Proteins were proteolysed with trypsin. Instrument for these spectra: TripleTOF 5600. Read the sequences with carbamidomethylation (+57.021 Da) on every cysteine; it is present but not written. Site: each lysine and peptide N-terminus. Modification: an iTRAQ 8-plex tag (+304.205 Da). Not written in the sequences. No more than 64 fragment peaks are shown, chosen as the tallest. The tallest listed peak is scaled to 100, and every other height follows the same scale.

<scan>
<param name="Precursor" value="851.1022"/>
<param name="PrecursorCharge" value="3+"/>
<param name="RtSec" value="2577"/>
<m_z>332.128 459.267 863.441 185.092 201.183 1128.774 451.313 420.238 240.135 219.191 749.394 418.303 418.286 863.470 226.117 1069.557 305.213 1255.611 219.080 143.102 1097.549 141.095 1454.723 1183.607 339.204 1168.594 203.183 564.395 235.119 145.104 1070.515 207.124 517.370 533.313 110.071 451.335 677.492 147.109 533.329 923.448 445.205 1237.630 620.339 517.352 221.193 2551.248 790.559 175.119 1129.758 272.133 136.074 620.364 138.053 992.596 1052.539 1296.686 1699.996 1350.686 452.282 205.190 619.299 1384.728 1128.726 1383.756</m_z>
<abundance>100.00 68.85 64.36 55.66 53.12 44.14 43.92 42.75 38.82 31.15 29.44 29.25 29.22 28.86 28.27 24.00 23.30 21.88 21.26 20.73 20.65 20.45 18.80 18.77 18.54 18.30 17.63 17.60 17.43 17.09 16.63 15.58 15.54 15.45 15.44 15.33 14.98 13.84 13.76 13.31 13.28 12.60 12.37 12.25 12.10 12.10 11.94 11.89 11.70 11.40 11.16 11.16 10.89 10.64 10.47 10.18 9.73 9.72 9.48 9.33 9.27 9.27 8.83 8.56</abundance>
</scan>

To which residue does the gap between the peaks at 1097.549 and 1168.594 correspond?
The interval measures 71.045 and matches alanine (A), residue mass 71.037.

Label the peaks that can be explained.
175.12: y1
459.27: y4
923.45: y7
1070.52: y8
1183.61: y9
1296.69: y10
1454.72: y12
420.24: b1
533.33: b2
620.36: b3
749.39: b4
863.44: b5
1097.55: b7
1168.59: b8
1255.61: b9
272.13: y2-NH3
1237.63: b9-H2O
619.30: b9-H2O(2+)
1350.69: b10-H2O
1069.56: a7
110.07: imm(H)
136.07: imm(Y)
305.21: whole tag

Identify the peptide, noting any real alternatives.
DLSENPHASLLFYWDGLNR 99%

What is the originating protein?
NAD(P)H-hydrate epimerase (Ahy_A08g038486, A0A445BTK6), residues 396 to 414.

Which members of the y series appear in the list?
y1, y4, y7, y8, y9, y10 and y12.

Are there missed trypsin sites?
No missed cleavages.

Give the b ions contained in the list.
b1, b2, b3, b4, b5, b7, b8 and b9.